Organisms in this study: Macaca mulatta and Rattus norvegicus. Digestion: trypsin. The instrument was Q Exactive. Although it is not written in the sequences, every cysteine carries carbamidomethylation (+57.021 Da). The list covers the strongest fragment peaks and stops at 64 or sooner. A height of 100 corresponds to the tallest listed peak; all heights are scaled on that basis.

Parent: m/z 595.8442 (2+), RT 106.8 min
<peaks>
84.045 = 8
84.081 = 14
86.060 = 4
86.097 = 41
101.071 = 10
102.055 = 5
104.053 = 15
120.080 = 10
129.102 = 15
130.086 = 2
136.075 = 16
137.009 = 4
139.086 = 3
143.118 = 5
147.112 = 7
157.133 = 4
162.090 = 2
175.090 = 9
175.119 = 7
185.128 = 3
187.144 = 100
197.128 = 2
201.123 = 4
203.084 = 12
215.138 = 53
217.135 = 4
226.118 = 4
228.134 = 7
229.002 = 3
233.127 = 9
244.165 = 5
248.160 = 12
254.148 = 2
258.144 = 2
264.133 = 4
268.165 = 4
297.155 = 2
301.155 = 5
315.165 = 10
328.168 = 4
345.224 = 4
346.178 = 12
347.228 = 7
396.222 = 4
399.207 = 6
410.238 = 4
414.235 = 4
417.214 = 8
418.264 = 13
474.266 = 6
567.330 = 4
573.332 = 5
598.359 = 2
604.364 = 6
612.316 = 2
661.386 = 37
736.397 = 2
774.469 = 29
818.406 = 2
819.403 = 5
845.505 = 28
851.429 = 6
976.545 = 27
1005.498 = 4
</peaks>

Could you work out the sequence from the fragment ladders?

For the precursor at m/z 595.8442 in charge state 2+, the neutral mass is 1189.674 Da.

y ladder (C-terminus first), start = water + proton (19.018):
y1 147.112: +128.094 = K
y2 248.160: +101.048 = T
y3 347.228: +99.068 = V
y4 418.264: +71.036 = A
y6 604.364: +186.100 = a gap that fits S + V (order open)
y7 661.386: +57.022 = G
y8 774.469: +113.083 = L/I
y9 845.505: +71.036 = A
y10 976.545: +131.040 = M
Delta mass, final y ion to intact peptide (MH+): 214.14 = a gap that fits L/I + T (order open)

With a proton (1.007) as the starting point, the b ladder from the N-terminus reads:
b2 215.138: +214.131 = a gap that fits L/I + T (order open)
b3 346.178: +131.040 = M
b4 417.214: +71.036 = A

Combined: [214.131 Da]MALG[186.100 Da]AVTK. These steps give only the mass of each gap. Leu and Ile weigh the same, so both are written L.

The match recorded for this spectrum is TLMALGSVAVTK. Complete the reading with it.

214.131: TL, 214.132 by calculation
186.100: SV, 186.100 by calculation
Whole peptide: calculated 1189.674 Da, measured 1189.674.

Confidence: confident, 99%
Labelled peaks:
147.112  y1 +K
248.160  y2 +T
347.228  y3 +V
418.264  y4 +A
604.364  y6 +SV
661.386  y7 +G
774.469  y8 +L
845.505  y9 +A
976.545  y10 +M
215.138  b2 +TL
346.178  b3 +M
417.214  b4 +A
129.102  y1-H2O
130.086  y1-NH3
197.128  b2-H2O
328.168  b3-H2O
399.207  b4-H2O
187.144  a2
157.133  internal-AL-CO
175.090  internal-MA-CO
185.128  internal-AL
201.123  internal-VT
203.084  internal-MA
258.144  internal-LGS
315.165  internal-GSVA
84.081  K-NH3 immonium
86.097  L/I immonium
104.053  M immonium